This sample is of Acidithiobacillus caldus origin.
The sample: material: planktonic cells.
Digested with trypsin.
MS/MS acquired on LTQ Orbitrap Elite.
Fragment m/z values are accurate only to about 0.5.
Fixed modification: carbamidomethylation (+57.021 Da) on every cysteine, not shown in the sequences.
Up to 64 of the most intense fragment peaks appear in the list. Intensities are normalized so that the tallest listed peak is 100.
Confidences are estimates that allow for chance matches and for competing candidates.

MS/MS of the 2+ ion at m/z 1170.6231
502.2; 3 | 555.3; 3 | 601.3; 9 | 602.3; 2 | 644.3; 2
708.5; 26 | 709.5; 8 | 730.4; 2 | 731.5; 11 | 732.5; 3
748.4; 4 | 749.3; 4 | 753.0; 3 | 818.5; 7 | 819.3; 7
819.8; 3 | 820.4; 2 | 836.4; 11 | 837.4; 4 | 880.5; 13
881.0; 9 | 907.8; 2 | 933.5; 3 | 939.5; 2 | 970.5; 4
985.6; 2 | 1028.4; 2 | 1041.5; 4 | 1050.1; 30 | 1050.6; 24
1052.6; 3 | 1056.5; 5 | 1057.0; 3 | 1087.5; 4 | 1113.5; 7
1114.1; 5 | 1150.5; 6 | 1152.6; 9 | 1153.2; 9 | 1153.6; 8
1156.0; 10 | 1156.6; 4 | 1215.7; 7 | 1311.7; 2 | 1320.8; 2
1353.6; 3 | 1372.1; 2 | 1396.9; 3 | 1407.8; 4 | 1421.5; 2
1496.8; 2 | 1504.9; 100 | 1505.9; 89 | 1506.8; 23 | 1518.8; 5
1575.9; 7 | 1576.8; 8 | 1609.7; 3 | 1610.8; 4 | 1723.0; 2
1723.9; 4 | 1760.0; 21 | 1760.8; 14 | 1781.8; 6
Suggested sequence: QQDFVFAPPPQQLLPVTTWK
Conf.: strong
Mods: none; Chemical formula: C112H166N26O29; Cleavages seen: 6 of 19; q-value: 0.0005; Precursor neutral mass: 2339.232 Da; Order taken from the database: Q1-V5, P9-L13, P15-K20
Peak labels: {"502.2": "b4-NH3", "601.3": "b5-NH3", "602.3": "b5-NH3 13C", "731.5": "y6", "732.5": "y6 13C", "748.4": "b6-NH3", "753.0": "y13²⁺", "818.5": "b7-H2O", "836.4": "b7", "837.4": "b7 13C", "933.5": "b8", "939.5": "y8-H2O", "1407.8": "y12", "1496.8": "b13", "1504.9": "y13", "1505.9": "y13 13C", "1575.9": "y14", "1576.8": "y14 13C", "1609.7": "b14", "1610.8": "b14 13C", "1723.0": "y15"}